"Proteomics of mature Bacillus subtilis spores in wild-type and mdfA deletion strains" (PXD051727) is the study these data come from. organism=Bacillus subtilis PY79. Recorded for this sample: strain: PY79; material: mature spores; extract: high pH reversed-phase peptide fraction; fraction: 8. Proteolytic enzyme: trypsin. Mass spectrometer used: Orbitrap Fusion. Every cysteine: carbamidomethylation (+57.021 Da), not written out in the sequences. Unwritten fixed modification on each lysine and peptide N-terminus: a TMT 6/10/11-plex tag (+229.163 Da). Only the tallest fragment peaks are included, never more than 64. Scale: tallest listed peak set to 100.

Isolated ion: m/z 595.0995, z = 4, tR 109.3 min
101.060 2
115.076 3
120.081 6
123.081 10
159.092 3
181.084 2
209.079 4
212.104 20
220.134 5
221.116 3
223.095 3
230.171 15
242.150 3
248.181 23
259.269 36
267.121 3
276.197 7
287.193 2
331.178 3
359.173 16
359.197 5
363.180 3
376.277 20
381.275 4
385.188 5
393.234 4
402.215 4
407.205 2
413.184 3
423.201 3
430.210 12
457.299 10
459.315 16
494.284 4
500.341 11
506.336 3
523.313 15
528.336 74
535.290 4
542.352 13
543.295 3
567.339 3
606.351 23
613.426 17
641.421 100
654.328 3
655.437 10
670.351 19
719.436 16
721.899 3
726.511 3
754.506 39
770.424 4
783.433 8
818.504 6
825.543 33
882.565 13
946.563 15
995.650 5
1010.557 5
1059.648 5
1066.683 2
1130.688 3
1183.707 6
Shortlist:
* GIGAIIAPNFALGAVLM(ox)M(ox)K (confident, 99%)
Modified residues: oxidation on M17 and oxidation on M18; Formula: C103[13C]8H187N23[15N]2O27S2; Precursor mass error: +0.4 ppm; Backbone bonds with an ion: 12 of 18; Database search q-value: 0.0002; Protein match: 4-hydroxy-tetrahydrodipicolinate reductase (dapB, A3F364)
Interpreted peaks:
101.060 2 ?
115.076 3 ?
120.081 6 imm F
123.081 10 ?
159.092 3 ?
181.084 2 ?
209.079 4 ?
212.104 20 PN internal
220.134 5 ?
221.116 3 ?
223.095 3 ?
230.171 15 intact tag
242.150 3 IGA internal
248.181 23 ?
259.269 36 ?
267.121 3 ?
276.197 7 ?
287.193 2 b1
331.178 3 ?
359.173 16 PNF internal
359.197 5 ?
363.180 3 ?
376.277 20 y1
381.275 4 ?
385.188 5 ?
393.234 4 ?
402.215 4 ?
407.205 2 ?
413.184 3 ?
423.201 3 ?
430.210 12 APNF internal
457.299 10 b3
459.315 16 y2-CH4SO
494.284 4 ?
500.341 11 a4
506.336 3 ?
523.313 15 y2
528.336 74 b4
535.290 4 ?
542.352 13 ?
543.295 3 PNFAL internal
567.339 3 ?
606.351 23 y3-CH4SO
613.426 17 a5
641.421 100 b5
654.328 3 ?
655.437 10 ?
670.351 19 y3
719.436 16 y4-CH4SO
721.899 3 ?
726.511 3 a6
754.506 39 b6
770.424 4 ?
783.433 8 y4
818.504 6 y5-CH4SO
825.543 33 b7
882.565 13 ?
946.563 15 y7-CH4SO
995.650 5 ?
1010.557 5 y7
1059.648 5 y8-CH4SO
1066.683 2 ?
1130.688 3 y9-CH4SO
1183.707 6 b10